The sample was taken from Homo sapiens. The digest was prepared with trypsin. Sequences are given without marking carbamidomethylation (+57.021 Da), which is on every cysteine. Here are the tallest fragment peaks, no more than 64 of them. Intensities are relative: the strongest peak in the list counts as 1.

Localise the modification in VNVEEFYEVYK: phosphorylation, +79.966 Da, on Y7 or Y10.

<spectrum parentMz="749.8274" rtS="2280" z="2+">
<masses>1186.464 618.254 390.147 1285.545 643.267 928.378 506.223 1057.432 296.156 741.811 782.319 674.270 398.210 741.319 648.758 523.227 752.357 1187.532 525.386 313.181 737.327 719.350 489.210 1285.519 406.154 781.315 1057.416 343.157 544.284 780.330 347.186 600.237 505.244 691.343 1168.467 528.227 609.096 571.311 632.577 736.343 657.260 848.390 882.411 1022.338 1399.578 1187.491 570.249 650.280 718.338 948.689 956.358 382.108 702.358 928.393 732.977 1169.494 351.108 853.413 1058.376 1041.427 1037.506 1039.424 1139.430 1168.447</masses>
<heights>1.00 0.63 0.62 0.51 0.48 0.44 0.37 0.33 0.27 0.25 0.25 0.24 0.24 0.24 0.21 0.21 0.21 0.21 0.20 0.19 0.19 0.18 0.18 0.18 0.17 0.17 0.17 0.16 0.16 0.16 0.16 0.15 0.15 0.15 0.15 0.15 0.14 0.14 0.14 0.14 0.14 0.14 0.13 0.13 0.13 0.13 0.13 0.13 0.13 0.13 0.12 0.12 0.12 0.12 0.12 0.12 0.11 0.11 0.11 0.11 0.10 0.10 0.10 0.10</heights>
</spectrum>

Placement on Y10 fits y(2) at 390.147, y(3) at 489.210 and y(4) at 618.254; placement on Y7 does not. Answer: Y10 (VNVEEFYEVY[Phospho]K).

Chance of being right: 0.99
Ions assigned: 296.156 -> b(3)-NH3; 313.181 -> b(3); 343.157 -> internal NVE; 390.147 -> y(2); 489.210 -> y(3); 600.237 -> y(4)-H2O; 618.254 -> y(4); 643.267 -> y(9)^2+; 718.338 -> b(6); 741.319 -> p-NH3^2+; 781.315 -> y(5); 928.378 -> y(6); 1039.424 -> y(7)-H2O; 1057.432 -> y(7); 1168.467 -> y(8)-H2O; 1186.464 -> y(8); 1285.545 -> y(9); 1399.578 -> y(10)